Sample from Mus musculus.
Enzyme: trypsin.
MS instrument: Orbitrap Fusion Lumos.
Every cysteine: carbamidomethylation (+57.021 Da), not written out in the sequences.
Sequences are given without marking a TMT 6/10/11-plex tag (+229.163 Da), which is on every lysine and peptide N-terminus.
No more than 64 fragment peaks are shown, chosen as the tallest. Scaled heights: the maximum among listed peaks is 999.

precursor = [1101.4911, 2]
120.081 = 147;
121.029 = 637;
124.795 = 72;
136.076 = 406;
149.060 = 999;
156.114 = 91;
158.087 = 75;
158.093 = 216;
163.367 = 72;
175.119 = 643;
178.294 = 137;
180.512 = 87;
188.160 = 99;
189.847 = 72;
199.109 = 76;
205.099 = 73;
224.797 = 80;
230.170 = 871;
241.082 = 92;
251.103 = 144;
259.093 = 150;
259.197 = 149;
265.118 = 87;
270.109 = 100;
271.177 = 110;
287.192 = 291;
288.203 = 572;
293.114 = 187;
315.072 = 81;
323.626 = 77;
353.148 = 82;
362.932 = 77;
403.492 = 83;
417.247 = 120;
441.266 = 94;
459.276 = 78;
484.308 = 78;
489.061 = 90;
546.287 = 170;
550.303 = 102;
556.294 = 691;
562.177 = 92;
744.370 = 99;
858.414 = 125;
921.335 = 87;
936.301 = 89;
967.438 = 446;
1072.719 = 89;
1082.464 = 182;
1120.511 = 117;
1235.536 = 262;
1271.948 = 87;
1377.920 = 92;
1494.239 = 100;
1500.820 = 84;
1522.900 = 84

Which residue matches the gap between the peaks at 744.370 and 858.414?
The separation is 114.044, consistent with asparagine (N) at residue mass 114.043.

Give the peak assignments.
* 175.119 = y1
* 288.203 = y2
* 417.247 = y3
* 546.287 = y4
* 967.438 = y7
* 1082.464 = y8
* 287.192 = b1
* 441.266 = b3
* 556.294 = b4
* 744.370 = b6
* 858.414 = b7
* 1120.511 = b9
* 1235.536 = b10
* 158.093 = y1-NH3
* 271.177 = y2-NH3
* 259.197 = a1
* 241.082 = int(EE-H2O)
* 259.093 = int(EE)
* 265.118 = int(YE-CO)
* 270.109 = int(PGD)
* 293.114 = int(YE)
* 120.081 = Imm-F
* 136.076 = Imm-Y
* 230.170 = tag ion

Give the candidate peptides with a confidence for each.
GPGDTSNFDDYEEEEIR
Chance of being right: 0.99
Not ruled out: -

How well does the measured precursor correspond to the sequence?
The theoretical m/z is 1101.4872, which gives an error of +3.5 ppm.

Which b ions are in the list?
b1, b3, b4, b6, b7, b9 and b10.